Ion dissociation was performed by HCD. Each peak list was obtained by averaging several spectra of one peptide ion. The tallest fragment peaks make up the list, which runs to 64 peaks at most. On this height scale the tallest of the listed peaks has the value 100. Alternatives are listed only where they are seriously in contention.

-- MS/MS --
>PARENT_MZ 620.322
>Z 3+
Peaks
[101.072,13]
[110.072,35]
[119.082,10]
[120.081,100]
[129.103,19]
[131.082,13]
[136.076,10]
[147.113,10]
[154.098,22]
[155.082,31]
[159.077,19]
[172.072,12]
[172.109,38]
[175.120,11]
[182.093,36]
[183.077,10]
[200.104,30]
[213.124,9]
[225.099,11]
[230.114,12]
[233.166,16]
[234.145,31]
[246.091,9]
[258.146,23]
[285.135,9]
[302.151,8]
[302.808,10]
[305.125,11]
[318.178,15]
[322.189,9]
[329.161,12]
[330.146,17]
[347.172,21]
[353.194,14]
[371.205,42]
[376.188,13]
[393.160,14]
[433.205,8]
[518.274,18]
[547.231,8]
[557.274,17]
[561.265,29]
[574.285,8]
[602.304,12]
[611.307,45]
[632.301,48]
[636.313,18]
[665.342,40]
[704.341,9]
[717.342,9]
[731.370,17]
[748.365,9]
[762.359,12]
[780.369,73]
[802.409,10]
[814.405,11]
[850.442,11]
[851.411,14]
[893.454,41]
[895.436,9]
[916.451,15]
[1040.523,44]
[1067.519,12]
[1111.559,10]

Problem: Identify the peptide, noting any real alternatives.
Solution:
1. SAVASSVDILNAVAGADGNK, secure

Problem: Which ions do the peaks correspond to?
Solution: 147.113 y1; 131.082 y2^2; 318.178 y3; 433.205 y4; 561.265 y6; 632.301 y7; 731.370 y8; 802.409 y9; 916.451 y10; 159.077 b2; 258.146 b3; 717.342 b8; 129.103 y1-H2O; 1040.523 b11-NH3; 1111.559 b12-NH3; 200.104 int(AGA)

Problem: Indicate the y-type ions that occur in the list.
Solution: y1, y2, y3, y4, y6, y7, y8, y9 and y10.

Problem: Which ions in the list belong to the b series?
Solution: b2, b3 and b8.

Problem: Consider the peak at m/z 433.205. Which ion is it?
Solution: m/z 433.205: y4, the last 4 residues (DGNK), charge 1+.